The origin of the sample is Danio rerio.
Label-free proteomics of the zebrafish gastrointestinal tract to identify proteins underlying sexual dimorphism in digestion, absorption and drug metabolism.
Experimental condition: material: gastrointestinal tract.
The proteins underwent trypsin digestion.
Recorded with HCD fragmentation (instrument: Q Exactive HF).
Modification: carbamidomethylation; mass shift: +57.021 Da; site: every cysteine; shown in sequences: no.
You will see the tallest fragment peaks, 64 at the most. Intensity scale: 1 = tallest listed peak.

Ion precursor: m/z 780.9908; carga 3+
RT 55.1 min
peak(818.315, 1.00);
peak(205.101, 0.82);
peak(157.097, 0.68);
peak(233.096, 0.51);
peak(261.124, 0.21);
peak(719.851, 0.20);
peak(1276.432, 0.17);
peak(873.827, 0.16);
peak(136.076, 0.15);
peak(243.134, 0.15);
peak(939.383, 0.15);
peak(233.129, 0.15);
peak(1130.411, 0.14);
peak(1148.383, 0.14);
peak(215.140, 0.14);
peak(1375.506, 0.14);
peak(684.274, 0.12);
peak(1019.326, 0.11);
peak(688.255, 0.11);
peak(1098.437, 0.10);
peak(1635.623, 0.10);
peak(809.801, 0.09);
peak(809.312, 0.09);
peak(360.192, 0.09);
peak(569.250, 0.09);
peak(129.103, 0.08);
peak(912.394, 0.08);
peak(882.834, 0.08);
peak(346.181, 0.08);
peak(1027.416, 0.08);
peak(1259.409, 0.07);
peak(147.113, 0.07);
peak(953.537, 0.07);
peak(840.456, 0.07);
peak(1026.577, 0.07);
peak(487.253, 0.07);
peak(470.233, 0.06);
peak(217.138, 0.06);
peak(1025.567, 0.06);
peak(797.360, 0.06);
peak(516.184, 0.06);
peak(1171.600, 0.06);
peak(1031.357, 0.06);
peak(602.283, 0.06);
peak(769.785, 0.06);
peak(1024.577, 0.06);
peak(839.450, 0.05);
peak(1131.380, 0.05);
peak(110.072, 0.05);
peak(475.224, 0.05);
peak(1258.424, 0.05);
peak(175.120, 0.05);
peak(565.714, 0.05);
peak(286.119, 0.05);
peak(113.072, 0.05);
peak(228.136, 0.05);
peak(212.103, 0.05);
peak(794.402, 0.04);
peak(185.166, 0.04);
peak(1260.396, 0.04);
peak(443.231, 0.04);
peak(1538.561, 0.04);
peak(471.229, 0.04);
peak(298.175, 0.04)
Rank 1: LCECSHDEVLADDLDAYCR
Estimated probability: 0.85
Error: +2.1 ppm
Matched intensity: 14%
Bonds covered: 9 of 18
Protein: Integrin beta (itgb1b.1, Q3YA99)
Measured neutral mass: 2339.951 Da
Ions assigned:
y1	175.120
y4	569.250
y5	684.274
y6	797.360
y7	912.394
y8	1027.416
y9	1098.437
b8	1031.357
b8++	516.184
b9	1130.411
b9++	565.714
imm(H)	110.072
imm(Y)	136.076